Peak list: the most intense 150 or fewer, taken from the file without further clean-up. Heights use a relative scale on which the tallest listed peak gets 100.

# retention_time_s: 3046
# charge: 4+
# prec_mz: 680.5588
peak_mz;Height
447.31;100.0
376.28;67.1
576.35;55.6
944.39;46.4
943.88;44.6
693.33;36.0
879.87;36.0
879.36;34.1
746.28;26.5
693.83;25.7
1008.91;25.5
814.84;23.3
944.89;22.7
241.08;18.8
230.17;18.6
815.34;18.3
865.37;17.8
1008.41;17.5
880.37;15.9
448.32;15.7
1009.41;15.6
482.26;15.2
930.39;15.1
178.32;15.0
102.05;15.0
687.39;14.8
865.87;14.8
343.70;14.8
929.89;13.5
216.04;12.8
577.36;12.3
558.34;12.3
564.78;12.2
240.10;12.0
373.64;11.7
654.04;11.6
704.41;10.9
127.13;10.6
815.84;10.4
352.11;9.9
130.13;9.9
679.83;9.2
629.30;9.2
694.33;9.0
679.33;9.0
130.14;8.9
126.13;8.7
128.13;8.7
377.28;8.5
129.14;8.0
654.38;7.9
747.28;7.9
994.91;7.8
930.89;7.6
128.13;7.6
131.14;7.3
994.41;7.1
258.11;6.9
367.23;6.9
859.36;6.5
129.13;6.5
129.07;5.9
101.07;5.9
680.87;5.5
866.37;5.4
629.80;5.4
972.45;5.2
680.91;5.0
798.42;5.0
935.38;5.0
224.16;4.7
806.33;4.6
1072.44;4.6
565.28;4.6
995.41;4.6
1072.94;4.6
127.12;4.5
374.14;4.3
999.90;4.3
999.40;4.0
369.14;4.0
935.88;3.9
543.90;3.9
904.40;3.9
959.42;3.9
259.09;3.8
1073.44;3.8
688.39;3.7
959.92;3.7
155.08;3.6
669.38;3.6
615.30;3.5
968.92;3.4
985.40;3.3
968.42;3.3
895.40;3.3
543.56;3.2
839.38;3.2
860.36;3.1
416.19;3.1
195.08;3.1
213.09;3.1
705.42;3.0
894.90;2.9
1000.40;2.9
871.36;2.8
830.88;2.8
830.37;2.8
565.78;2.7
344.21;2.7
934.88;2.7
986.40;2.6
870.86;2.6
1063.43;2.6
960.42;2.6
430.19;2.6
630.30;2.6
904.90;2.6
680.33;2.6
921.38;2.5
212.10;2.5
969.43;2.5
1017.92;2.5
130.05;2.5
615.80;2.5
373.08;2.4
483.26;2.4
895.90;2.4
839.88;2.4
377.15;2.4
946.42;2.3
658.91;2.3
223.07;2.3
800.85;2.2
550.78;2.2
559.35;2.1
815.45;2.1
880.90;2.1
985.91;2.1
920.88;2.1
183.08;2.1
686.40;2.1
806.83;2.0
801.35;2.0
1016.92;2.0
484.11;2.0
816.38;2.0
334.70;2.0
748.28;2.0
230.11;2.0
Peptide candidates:
1) [+229.1629]-HDC[+45.9877]DLLREQY[+79.9663]EEEQEAK[+229.1629] (almost certain, 99%)
Elemental formula: C105[13C]8H178N27[15N]2O42PS2; Monoisotopic mass: 2718.2072 Da; Backbone bonds with an ion: 15 of 16; Precursor neutral mass: 2718.206 Da
Fragment assignments:
m/z 376.28: y1
m/z 447.31: y2
m/z 224.16: y2^2+
m/z 576.35: y3
m/z 704.41: y4
m/z 367.23: b1
m/z 482.26: b2
m/z 746.28: b4
m/z 373.64: b4^2+
m/z 859.36: b5
m/z 430.19: b5^2+
m/z 972.45: b6
m/z 564.78: b7^2+
m/z 629.30: b8^2+
m/z 693.33: b9^2+
m/z 814.84: b10^2+
m/z 543.56: b10^3+
m/z 879.36: b11^2+
m/z 943.88: b12^2+
m/z 1008.41: b13^2+
m/z 1072.44: b14^2+
m/z 558.34: y3-18
m/z 686.40: y4-18
m/z 687.39: y4-17
m/z 343.70: y4-18^2+
m/z 815.45: y5-18
m/z 806.33: b10-17^2+
m/z 870.86: b11-17^2+
m/z 934.88: b12-18^2+
m/z 935.38: b12-17^2+
m/z 999.40: b13-18^2+
m/z 1063.43: b14-18^2+
m/z 230.11: int EQ-28
m/z 240.10: int EQ-18
m/z 241.08: int EE-18
m/z 258.11: int EQ
m/z 259.09: int EE
m/z 373.08: int Y[+79.9663]E
m/z 101.07: immonium Q
m/z 102.05: immonium E
m/z 216.04: immonium Y(ph)
m/z 230.17: intact tag
m/z 126.13: reporter ion
m/z 127.12: reporter ion
m/z 127.13: reporter ion
m/z 128.13: reporter ion
m/z 128.13: reporter ion
m/z 129.13: reporter ion
m/z 129.14: reporter ion
m/z 130.13: reporter ion
m/z 130.14: reporter ion
m/z 131.14: reporter ion
m/z 344.21: y4-18^2+ 13C
m/z 374.14: b4^2+ 13C
m/z 377.28: y1 13C
m/z 448.32: y2 13C
m/z 483.26: b2 13C
m/z 543.90: b10^3+ 13C
m/z 559.35: y3-18 13C
m/z 565.28: b7^2+ 13C
m/z 565.78: b7^2+ 13C2
m/z 577.36: y3 13C
m/z 629.80: b8^2+ 13C
m/z 630.30: b8^2+ 13C2
m/z 688.39: y4-17 13C
m/z 693.83: b9^2+ 13C
m/z 694.33: b9^2+ 13C2
m/z 705.42: y4 13C
m/z 747.28: b4 13C
m/z 748.28: b4 13C2
m/z 806.83: b10-17^2+ 13C
m/z 815.34: b10^2+ 13C
m/z 815.84: b10^2+ 13C2
m/z 860.36: b5 13C
m/z 871.36: b11-17^2+ 13C
m/z 879.87: b11^2+ 13C
m/z 880.37: b11^2+ 13C2
m/z 935.88: b12-17^2+ 13C
m/z 944.39: b12^2+ 13C
m/z 944.89: b12^2+ 13C2
m/z 999.90: b13-18^2+ 13C
m/z 1000.40: b13-18^2+ 13C2
m/z 1008.91: b13^2+ 13C
m/z 1009.41: b13^2+ 13C2
m/z 1072.94: b14^2+ 13C
m/z 1073.44: b14^2+ 13C2

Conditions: Species sampled: Mus musculus. Enzyme: trypsin. The peptides were measured on Orbitrap Fusion Lumos.